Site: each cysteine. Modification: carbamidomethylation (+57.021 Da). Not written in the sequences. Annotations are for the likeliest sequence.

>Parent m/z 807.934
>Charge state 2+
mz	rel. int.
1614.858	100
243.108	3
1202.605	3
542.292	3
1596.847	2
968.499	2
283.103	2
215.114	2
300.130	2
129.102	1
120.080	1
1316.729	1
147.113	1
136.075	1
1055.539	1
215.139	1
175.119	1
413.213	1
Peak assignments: y1 (175.119), y12 (1316.729), prec (1614.858), immonium Y (136.075)
Plausible peptides:
  [+27.9949]-RNPEIVSSLPVGYR (unlikely)
Measured neutral mass: 1613.853 Da

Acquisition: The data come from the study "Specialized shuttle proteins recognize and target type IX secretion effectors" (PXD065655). In terms of species, the sample is from Flavobacterium johnsoniae. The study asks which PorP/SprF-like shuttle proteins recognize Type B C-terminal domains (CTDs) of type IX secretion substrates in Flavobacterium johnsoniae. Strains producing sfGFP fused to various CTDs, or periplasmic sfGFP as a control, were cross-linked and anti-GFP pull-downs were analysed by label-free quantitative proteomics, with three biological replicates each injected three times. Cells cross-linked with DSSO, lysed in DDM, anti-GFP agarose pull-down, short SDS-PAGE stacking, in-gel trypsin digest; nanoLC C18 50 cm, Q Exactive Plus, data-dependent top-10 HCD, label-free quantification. The sample: strain: CJ1827 (streptomycin-resistant derivative of ATCC 17061); material: cell lysate; medium: Casitone Yeast Extract (CYE); extract: anti-GFP co-immunoprecipitation after DSSO cross-linking. Enzymatic digestion was performed using trypsin. Instrument: Q Exactive Plus. Processing: isotope clusters collapsed and converted to charge 1; other peaks left as measured.